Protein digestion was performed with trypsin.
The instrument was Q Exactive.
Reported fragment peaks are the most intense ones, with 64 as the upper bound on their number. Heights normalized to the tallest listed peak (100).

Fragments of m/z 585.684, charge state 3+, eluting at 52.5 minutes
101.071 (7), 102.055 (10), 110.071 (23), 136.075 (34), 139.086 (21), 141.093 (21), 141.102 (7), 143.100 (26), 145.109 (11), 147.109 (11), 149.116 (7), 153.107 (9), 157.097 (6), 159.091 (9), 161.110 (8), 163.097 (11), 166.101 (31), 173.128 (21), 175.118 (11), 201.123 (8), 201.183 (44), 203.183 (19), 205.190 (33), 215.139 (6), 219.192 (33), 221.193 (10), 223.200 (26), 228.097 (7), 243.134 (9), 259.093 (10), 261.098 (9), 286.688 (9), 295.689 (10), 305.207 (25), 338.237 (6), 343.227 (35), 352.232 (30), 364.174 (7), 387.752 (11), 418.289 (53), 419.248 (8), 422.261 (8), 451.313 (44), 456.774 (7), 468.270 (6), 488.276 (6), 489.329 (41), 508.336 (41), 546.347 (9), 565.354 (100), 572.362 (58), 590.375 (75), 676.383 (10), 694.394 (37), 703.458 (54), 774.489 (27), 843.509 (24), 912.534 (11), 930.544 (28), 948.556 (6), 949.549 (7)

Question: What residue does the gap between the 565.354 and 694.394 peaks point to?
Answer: Observed 129.040, residue mass 129.043, matched to glutamate (E).

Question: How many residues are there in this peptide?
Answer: Peptide length = 12 residues.

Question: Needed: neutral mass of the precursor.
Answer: M = (m/z − 1.00728) × 3 = 1754.030 Da.

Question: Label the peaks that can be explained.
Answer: imm(E) = 102.055, int(SL-CO) = 173.128, int(SL) = 201.123, int(TL) = 215.139, whole tag = 305.207, b1+ = 418.289, y1+ = 451.313, b2+ = 489.329, y2+ = 508.336, y3+ = 565.354, b3-H2O+ = 572.362, b3+ = 590.375, y4-H2O+ = 676.383, y4+ = 694.394, b4+ = 703.458, b5+ = 774.489, b6-H2O+ = 843.509, b7-H2O+ = 930.544, b7+ = 948.556

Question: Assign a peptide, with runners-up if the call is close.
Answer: [iTRAQ8plex]-IATLASSLEGGK[iTRAQ8plex] (near certain, 99%)